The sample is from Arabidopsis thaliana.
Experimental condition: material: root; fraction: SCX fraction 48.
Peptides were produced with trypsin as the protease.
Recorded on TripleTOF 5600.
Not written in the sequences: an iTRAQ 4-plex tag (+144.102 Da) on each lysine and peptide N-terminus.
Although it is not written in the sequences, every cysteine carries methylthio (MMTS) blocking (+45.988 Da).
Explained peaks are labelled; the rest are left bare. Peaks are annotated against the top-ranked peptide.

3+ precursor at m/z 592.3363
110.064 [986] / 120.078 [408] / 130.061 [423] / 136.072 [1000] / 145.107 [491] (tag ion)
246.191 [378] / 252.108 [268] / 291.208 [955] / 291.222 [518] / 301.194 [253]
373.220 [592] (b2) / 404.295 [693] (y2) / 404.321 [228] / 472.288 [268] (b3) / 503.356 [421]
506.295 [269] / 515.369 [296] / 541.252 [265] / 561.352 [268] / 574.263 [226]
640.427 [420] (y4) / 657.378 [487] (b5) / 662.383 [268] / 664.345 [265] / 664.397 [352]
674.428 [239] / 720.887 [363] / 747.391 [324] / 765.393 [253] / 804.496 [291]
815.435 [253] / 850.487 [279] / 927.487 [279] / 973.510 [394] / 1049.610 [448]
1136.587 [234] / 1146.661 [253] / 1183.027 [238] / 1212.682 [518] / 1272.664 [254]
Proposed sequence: IDVQGWEYHVLK 0.90
Mods: only the fixed ones
Molecular formula: C78[13C]6H127N19[15N]2O21
Calculated monoisotopic mass: 1773.9657 Da
Precursor error: +12.0 ppm
Residues the ladder does not order: I1-D2, Q4-G5, W6-Y8, H9-V10, L11-K12